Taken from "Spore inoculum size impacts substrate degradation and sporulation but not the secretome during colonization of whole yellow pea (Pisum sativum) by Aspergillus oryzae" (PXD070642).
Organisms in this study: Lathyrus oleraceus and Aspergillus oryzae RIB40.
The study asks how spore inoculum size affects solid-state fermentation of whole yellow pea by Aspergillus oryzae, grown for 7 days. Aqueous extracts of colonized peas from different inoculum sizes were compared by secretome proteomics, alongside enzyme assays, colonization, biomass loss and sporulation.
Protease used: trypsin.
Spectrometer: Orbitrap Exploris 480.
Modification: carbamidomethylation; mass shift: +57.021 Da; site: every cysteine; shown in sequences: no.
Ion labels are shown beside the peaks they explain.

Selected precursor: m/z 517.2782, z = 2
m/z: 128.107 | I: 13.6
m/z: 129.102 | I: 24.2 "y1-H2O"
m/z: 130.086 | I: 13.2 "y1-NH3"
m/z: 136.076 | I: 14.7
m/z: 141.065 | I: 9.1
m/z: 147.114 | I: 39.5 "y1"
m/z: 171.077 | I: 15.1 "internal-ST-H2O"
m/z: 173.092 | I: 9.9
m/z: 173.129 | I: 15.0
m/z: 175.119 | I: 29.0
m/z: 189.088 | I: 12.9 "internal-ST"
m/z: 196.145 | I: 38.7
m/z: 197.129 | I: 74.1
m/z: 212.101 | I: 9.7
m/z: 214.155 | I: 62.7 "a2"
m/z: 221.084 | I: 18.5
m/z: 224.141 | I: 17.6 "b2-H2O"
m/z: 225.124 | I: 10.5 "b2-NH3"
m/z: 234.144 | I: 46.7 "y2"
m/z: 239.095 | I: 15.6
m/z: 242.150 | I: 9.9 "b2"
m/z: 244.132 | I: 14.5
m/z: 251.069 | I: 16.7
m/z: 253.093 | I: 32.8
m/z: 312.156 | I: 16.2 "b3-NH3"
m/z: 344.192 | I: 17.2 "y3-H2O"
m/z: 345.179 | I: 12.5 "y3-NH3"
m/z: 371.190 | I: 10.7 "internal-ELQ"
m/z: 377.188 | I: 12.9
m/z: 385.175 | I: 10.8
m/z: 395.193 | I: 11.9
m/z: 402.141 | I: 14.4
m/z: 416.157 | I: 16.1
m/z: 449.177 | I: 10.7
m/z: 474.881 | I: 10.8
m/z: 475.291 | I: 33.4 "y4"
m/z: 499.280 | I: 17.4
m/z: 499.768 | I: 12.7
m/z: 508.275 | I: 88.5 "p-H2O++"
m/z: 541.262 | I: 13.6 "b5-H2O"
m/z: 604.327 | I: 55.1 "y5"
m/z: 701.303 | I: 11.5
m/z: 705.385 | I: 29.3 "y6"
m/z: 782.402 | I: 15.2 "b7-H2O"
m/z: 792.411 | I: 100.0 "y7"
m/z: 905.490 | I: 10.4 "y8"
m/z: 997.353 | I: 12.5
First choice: QLSTELQSK (99%)
Mods: none
Calculated monoisotopic mass: 1032.5451 Da
Precursor mass error: -3.2 ppm
Intensity explained: 59%
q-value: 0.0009
From protein: Cell wall mannoprotein 1 (AO090023000804, Q2UGK8)
Location: 191-199
Species: Aspergillus oryzae
Observed mass: 1032.542 Da
Specificity: one end was not made by the enzyme
Residues whose order the peaks leave open: L6-Q7